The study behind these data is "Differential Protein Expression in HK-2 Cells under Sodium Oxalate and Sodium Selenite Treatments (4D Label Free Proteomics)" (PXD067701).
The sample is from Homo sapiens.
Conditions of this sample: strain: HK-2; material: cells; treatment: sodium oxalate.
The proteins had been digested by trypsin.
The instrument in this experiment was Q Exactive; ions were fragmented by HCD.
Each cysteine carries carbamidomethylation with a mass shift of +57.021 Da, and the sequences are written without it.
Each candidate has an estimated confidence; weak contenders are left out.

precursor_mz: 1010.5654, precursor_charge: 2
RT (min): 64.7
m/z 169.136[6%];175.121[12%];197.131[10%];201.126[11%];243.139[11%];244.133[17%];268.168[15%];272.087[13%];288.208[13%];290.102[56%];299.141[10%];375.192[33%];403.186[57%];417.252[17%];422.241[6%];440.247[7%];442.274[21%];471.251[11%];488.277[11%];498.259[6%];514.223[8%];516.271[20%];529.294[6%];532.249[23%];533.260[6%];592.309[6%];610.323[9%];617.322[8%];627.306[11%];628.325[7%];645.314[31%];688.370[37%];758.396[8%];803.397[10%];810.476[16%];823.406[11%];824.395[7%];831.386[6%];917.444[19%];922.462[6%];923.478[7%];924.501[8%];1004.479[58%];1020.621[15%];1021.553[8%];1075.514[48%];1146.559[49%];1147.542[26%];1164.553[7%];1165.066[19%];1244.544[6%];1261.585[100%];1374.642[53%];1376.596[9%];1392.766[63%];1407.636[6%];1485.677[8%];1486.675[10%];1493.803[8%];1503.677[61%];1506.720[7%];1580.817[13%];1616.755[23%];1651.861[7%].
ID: TAPVASTPSSTPIPALSPPTK
Posterior probability: 0.90
Formula: C90H150N22O30; Share of listed intensity explained: 17%; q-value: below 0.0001; Protein match: Pogo transposable element with ZNF domain (POGZ, Q7Z3K3); Organism: Homo sapiens; Stretches of unproven order: T1-A2, P3-V4, P8-T11, P12-I13, P14-L16, S17-K21
Fragment assignments: 529.294: y5+, 810.476: y8+, 1020.621: y10+, 1392.766: y14+, 1493.803: y15+, 1580.817: y16+, 1651.861: y17+, 924.501: y19++, 440.247: b5+, 628.325: b7+, 688.370: y14-NH3++, 422.241: b5-H2O+, 610.323: b7-H2O+